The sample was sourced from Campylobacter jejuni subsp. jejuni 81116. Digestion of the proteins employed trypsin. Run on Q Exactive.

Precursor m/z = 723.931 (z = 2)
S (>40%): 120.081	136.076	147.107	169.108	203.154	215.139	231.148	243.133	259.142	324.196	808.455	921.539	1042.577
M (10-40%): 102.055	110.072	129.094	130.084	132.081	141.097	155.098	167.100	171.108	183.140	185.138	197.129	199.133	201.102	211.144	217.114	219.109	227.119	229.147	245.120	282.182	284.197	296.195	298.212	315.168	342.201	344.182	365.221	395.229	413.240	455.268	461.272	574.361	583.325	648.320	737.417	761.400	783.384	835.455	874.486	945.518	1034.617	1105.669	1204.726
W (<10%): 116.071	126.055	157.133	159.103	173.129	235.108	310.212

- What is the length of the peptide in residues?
  13 residues.

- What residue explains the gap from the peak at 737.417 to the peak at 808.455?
  A gap of 71.038 fits alanine (A), residue mass 71.037.

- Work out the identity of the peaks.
  102.06 = a(1), 130.08 = y(1)-NH3, 136.08 = immonium Y, 215.14 = a(2), 243.13 = b(2), 284.20 = IVA internal, 298.21 = ALI internal, 315.17 = LNS internal, 324.20 = b(3)-H2O, 342.20 = b(3), 395.23 = b(4)-H2O, 413.24 = b(4), 461.27 = y(4), 574.36 = y(5), 737.42 = y(6), 808.46 = y(7), 921.54 = y(8), 1034.62 = y(9), 1105.67 = y(10), 1204.73 = y(11)

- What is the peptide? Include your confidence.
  {"EIVALIAYLNSLK": 0.99}

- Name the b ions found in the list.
  b2, b3 and b4.

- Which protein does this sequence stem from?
  Cytochrome-c oxidase, cbb3-type subunit II (ccoO, A0A5T1D1W3), residues 209 to 221.

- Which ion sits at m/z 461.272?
  You are looking at y(4) at m/z 461.272, which corresponds to the last 4 residues (NSLK), charge 1+.

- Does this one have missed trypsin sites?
  No, none.